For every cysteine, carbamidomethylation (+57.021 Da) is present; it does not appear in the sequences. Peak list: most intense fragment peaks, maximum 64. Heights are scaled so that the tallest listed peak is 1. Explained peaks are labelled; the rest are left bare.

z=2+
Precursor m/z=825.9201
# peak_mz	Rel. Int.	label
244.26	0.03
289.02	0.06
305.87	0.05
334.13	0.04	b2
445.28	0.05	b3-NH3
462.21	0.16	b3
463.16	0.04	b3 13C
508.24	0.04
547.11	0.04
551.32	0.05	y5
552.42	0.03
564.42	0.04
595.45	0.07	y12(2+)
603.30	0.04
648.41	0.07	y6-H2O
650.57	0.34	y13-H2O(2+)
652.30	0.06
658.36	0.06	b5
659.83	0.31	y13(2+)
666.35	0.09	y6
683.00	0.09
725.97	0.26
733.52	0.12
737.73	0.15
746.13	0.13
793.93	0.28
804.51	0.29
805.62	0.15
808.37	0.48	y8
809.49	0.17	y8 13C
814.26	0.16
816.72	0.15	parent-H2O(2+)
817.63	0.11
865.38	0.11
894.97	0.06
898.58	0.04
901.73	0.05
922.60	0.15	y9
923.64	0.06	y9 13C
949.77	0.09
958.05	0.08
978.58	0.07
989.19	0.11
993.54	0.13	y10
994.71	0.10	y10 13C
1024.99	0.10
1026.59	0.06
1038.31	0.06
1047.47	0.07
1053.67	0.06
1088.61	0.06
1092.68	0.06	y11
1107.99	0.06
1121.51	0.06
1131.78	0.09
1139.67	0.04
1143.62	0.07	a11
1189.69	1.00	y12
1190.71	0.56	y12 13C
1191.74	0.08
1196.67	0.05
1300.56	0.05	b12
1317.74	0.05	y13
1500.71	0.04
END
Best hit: WFQPVANAADAEAVR(+6) (confidence 99%)
Share of listed intensity explained: 55% | Protein match: Insulin receptor substrate 4 (IRS4, O14654) | Residues: 1162-1176 | Protein's organism: Homo sapiens | Residues whose order the peaks leave open: W1-F2, A11-E12, A13-R15

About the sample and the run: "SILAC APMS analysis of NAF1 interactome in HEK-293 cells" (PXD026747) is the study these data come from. organism=Homo sapiens. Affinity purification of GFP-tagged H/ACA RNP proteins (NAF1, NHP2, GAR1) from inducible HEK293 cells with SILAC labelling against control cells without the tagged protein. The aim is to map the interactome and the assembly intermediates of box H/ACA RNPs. Sample conditions: strain: Flp-In T-REx 293; material: cells; time: 3 h induction. Proteolysis: trypsin. Instrument: LTQ Orbitrap Elite. Expect fragment mass errors of up to 0.5 m/z.